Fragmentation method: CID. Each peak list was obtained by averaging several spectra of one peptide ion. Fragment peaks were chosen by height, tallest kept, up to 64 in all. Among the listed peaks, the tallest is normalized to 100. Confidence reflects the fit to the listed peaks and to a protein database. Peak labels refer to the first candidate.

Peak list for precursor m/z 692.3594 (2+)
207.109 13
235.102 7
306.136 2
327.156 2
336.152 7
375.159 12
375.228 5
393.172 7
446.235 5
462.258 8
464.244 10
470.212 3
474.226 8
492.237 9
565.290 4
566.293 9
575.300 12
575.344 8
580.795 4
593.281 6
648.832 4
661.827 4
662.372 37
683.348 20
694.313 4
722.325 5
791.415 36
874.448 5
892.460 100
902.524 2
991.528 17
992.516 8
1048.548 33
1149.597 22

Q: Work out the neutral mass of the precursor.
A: (m/z − 1.00728) × 2 = 1382.704 Da.

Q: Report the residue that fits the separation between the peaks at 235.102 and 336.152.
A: Observed difference: 101.050. Matching residue: threonine (T). Residue mass: 101.048.

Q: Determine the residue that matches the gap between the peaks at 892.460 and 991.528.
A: The step is 99.068; valine (V) has residue mass 99.068 and matches it.

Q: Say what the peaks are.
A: y3 +SLR = 375.228, y4 +S = 462.258, y5 +L = 575.344, y6 +S = 662.372, y7 +E = 791.415, y8 +T = 892.460, y9 +V = 991.528, y10 +G = 1048.548, y11 +T = 1149.597, y11 2+ = 575.300, y12 2+ +F = 648.832, b2 +SF = 235.102, b3 +T = 336.152, b4 +G = 393.172, b5 +V = 492.237, b6 +T = 593.281, b7 +E = 722.325, y8-H2O = 874.448, y11-H2O 2+ = 566.293, b4-H2O = 375.159, b5-H2O = 474.226, a2 = 207.109, a5 = 464.244, a6 = 565.290, prec-H2O 2+ = 683.348, internal FTG = 306.136, y9 13C = 992.516

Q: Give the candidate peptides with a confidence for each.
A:
* SFTGVTESLSSLR 0.99

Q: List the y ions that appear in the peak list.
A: y3, y4, y5, y6, y7, y8, y9, y10, y11 and y12.

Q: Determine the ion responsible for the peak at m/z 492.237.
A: Ion: b5. m/z: 492.237. Corresponds to the first 5 residues (SFTGV), charge 1+.

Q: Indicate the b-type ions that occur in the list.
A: b2, b3, b4, b5, b6 and b7.

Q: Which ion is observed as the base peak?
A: m/z 892.460 represents y8, namely the last 8 residues (TESLSSLR), charge 1+.